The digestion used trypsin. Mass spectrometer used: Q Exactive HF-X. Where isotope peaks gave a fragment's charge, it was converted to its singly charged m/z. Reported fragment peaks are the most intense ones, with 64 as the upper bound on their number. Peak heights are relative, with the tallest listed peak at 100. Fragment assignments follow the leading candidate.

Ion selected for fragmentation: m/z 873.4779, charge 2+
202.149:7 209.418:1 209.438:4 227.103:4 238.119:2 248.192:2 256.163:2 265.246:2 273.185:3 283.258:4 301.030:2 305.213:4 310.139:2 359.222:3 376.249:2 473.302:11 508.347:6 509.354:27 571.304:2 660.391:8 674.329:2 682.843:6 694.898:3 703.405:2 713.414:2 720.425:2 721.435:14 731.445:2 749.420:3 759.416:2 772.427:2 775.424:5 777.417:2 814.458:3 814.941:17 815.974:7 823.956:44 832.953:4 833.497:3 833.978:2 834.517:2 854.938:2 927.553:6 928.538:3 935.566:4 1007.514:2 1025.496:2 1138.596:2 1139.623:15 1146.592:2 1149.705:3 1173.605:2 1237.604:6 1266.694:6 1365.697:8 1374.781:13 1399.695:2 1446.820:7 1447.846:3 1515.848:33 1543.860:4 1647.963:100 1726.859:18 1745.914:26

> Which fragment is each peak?
1515.848 -> y14-98 | 509.354 -> y4 | 1139.623 -> b11-98 | 721.435 -> y6 | 202.149 -> b2-98 | 1446.820 -> y13 | 927.553 -> b9-98 | 1237.604 -> b11 | 283.258 -> y2 | 935.566 -> y8 | 359.222 -> int(PEK[Label:2H(4)]) | 273.185 -> b3-98 | 814.458 -> b8-98 | 749.420 -> b14-98^2 | 1149.705 -> y10 | 571.304 -> int(PDPEK[Label:2H(4)]) | 713.414 -> b7-98 | 1007.514 -> b9-18 | 834.517 -> y7 | 265.246 -> y2-18 | 310.139 -> int(PDP)

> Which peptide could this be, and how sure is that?
K[Label:2H(4)]S[Phospho]APETLTLPDPEK[Label:2H(4)]K[Label:2H(4)] - 99%

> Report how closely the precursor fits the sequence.
The calculated m/z is 873.4774, so the error is +0.6 ppm.

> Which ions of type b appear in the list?
b11.

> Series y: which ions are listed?
y2, y4, y6, y7, y8, y10 and y13.

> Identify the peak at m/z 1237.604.
At m/z 1237.604 the ion is b11, which denotes the first 11 residues (KSAPETLTLPD), charge 1+.